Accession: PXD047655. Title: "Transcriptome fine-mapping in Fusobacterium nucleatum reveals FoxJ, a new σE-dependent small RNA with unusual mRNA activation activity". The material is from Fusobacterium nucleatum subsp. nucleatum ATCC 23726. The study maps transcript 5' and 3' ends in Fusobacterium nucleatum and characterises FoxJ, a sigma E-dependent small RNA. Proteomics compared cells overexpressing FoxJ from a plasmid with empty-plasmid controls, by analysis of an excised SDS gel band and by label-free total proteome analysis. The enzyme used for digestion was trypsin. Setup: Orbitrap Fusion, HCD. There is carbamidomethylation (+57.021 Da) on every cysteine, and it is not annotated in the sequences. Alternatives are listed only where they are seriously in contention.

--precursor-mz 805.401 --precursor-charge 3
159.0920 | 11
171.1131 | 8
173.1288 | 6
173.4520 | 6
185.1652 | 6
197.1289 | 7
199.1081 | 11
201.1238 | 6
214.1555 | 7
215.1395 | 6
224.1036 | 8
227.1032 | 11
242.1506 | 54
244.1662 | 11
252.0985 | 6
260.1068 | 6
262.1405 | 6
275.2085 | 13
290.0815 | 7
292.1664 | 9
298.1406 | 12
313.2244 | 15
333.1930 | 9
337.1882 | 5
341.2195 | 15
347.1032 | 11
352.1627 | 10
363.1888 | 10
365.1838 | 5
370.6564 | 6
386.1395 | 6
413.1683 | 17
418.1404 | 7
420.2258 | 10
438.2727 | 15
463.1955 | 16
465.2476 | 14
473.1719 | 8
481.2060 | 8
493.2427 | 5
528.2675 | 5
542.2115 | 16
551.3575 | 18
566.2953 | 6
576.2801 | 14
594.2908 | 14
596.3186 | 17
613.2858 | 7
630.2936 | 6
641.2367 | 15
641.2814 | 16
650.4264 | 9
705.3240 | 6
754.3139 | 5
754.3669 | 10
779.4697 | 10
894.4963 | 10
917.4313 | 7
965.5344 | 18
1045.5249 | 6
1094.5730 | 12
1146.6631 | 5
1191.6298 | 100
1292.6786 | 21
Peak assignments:
- 275.21: y2 +KK
- 438.27: y3 +Y
- 551.36: y4 +L
- 650.43: y5 +V
- 779.47: y6 +E
- 894.50: y7 +D
- 965.53: y8 +A
- 1094.57: y9 +E
- 1191.63: y10 +P
- 596.32: y10++
- 1292.68: y11 +T
- 242.15: b3 +AGI
- 341.22: b4 +V
- 630.29: b6 +CE
- 214.16: a3
- 313.22: a4
- 171.11: int GI
- 197.13: int IT-H2O
- 199.11: int TP
- 215.14: int IT
- 227.10: int PE
- 252.10: int N[-17.0265]GP
- 260.11: int VC
- 290.08: int CE
- 292.17: int YK
- 298.14: int PEA
- 347.10: int CEG
- 365.18: int N[-17.0265]GPI
- 413.17: int PEAD
- 418.14: int CEGA
- 542.21: int PEADE
- 641.28: int PEADEV
Proposed sequence: AGIVCEGAN[-17.0265]GPITPEADEVLYKK 0.65
Observed mass: 2413.181 Da